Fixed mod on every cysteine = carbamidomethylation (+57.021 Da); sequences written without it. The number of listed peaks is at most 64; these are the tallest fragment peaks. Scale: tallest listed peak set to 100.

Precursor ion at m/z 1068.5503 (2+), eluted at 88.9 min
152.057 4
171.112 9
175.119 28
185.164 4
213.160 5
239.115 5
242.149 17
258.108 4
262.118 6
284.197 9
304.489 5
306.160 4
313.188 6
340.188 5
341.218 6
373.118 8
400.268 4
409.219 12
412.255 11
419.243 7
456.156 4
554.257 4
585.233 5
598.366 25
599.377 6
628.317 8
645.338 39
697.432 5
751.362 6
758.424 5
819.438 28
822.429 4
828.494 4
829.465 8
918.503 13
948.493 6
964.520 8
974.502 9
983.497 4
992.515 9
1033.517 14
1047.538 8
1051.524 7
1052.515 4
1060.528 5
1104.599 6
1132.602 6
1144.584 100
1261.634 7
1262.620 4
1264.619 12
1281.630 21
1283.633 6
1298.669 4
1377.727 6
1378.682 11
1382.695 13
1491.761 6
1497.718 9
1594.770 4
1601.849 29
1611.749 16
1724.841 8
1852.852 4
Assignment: VAIQLNDTHPSMAIPELMR
Conf.: 99%
Runners-up: n/a
Elemental formula: C92H154N26O28S2
Theoretical neutral mass: 2135.0867 Da
Precursor mass error: -0.3 ppm
Share of listed intensity explained: 59%
Bonds covered: 15 of 18
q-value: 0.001
Neutral mass: 2135.086 Da
Order taken from the database: V1-A2, S11-M12, P15-E16
Identified fragments:
- b2, 171.112
- y1, 175.119
- int TH, 239.115
- int IQ, 242.149
- b3, 284.197
- y2, 306.160
- int AIQ, 313.188
- int IPE, 340.188
- b4, 412.255
- y3, 419.243
- y5-17, 628.317
- y5, 645.338
- y6, 758.424
- y7, 829.465
- a9, 964.520
- b9-18, 974.502
- y17^2, 983.497
- b9, 992.515
- y9, 1047.538
- y10, 1144.584
- y11-17, 1264.619
- y11, 1281.630
- b13, 1378.682
- y12, 1382.695
- b14, 1491.761
- y13, 1497.718
- y14, 1611.749
- y15, 1724.841

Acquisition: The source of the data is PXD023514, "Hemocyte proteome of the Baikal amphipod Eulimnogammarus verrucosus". Descriptive proteome of circulating hemocytes from the Lake Baikal endemic amphipod Eulimnogammarus verrucosus, to catalogue hemocyte proteins including immune-related ones. Two protein extracts were prepared, one with and one without SDS to improve membrane protein recovery, each measured in three technical replicates. The sample: organism: Eulimnogammarus verrucosus; material: hemocytes. The proteins were cleaved with trypsin. Measurements were performed with Q Exactive as the instrument.